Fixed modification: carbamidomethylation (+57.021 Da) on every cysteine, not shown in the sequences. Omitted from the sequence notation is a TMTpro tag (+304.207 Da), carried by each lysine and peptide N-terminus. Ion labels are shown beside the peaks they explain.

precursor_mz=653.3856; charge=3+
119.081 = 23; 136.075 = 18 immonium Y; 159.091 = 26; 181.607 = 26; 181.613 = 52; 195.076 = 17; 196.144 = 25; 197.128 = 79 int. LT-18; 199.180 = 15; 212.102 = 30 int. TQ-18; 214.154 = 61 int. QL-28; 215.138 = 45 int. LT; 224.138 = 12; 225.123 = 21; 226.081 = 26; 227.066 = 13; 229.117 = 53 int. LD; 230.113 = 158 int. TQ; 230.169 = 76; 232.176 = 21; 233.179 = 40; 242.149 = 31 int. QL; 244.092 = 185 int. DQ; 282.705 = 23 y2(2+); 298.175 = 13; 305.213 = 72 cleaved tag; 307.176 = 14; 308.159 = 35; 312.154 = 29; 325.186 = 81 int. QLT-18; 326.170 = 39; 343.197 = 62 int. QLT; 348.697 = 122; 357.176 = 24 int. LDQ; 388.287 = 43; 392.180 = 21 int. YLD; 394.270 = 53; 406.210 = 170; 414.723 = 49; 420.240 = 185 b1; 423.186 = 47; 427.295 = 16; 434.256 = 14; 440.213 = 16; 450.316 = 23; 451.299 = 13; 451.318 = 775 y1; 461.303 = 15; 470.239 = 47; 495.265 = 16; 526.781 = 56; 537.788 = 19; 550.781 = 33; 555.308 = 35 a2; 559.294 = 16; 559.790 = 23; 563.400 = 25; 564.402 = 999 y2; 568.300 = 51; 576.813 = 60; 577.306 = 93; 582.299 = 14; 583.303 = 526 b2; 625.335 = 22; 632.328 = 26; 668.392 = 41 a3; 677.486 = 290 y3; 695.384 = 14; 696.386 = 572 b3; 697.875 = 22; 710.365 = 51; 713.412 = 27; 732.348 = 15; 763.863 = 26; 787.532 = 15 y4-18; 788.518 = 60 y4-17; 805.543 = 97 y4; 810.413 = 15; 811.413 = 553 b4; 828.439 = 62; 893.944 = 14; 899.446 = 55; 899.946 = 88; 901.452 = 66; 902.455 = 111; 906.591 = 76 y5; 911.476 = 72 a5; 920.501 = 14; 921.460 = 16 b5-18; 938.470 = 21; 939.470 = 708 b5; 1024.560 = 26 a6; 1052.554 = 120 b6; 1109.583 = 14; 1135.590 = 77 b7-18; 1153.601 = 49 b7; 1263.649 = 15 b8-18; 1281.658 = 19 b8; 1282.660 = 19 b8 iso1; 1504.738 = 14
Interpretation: DYLDQLTQILK
Assignment confidence: almost certain
Chemical formula: C77[13C]14H150N16[15N]4O26; Calculated mass: 1957.1381 Da; Precursor error: -1.6 ppm; Source protein: Mitogen-activated protein kinase 13 (MAPK13, O15264); Residues: 227-237; Taxon: Homo sapiens; Residues the ladder does not order: none

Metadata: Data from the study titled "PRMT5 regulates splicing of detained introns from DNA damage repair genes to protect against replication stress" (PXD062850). Material from Homo sapiens was analysed. Sample details: material: Merkel cell carcinoma cells. Digest: trypsin. Precursors were fragmented using HCD; instrument: Orbitrap Eclipse.